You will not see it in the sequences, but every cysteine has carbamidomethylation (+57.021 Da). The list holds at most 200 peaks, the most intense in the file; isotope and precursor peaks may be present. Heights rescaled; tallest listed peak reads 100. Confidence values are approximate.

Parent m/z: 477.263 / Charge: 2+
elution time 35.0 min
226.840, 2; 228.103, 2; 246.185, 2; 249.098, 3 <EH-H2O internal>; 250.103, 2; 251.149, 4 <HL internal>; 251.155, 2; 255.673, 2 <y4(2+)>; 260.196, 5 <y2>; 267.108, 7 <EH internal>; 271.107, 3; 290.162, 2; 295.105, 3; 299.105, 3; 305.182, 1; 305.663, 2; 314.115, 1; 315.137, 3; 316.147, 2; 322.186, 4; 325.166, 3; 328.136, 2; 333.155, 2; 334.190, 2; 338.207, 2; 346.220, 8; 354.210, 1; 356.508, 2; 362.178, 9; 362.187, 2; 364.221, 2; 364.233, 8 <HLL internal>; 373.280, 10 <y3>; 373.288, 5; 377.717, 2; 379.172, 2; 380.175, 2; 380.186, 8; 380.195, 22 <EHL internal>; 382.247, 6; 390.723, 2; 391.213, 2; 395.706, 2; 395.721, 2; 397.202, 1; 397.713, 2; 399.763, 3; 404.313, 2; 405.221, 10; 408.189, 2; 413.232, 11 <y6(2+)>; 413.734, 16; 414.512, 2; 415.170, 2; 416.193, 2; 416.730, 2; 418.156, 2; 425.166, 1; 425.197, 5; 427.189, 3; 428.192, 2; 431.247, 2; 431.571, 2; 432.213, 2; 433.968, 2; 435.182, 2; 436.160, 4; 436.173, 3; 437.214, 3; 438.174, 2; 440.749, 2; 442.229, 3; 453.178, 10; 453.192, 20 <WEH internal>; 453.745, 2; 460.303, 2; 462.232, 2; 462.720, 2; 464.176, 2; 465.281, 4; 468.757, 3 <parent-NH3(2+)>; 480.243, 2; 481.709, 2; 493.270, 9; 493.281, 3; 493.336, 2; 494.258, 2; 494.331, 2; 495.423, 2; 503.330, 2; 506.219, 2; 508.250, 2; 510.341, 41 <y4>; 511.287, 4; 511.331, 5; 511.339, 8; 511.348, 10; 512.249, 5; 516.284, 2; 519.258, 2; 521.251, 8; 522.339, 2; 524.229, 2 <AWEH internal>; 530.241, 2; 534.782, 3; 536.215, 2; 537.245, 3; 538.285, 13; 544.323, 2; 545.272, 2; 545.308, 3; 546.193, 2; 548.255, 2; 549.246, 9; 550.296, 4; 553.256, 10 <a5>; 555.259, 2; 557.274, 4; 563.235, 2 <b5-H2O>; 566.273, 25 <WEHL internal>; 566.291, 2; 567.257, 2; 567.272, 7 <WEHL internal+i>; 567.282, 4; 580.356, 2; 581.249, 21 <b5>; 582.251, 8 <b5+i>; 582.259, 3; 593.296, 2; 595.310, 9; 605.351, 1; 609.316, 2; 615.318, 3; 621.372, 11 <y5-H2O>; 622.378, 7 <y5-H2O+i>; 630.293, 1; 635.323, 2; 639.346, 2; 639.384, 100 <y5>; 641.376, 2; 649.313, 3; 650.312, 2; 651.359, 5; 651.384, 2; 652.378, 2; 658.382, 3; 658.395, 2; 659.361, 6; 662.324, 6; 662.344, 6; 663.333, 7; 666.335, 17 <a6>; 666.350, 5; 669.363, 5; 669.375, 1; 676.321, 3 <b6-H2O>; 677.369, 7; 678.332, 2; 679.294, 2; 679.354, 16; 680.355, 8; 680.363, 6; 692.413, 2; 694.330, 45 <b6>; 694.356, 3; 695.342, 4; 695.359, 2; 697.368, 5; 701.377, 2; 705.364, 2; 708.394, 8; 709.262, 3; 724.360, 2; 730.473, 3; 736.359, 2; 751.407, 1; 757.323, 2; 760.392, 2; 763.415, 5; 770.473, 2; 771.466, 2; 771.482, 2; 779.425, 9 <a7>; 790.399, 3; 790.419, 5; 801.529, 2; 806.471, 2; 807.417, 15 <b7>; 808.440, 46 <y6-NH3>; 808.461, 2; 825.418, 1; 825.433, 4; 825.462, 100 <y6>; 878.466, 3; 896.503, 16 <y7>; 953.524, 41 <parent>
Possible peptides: {"GAWEHLLK": 0.99}
Mods: none
Formula: C45H68N12O11
Calculated monoisotopic mass: 952.5131 Da
Bond coverage: 7 of 7
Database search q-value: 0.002
Neutral mass: 952.511 Da
Termini: one end was not made by the enzyme
Residues the ladder does not order: none

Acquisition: Species of origin: Chryseobacterium nematophagum. Experimental condition: material: culture supernatant (secreted proteins); time: overnight culture; extract: TCA precipitation. Proteins were digested with trypsin. Measurements were performed with timsTOF HT as the instrument.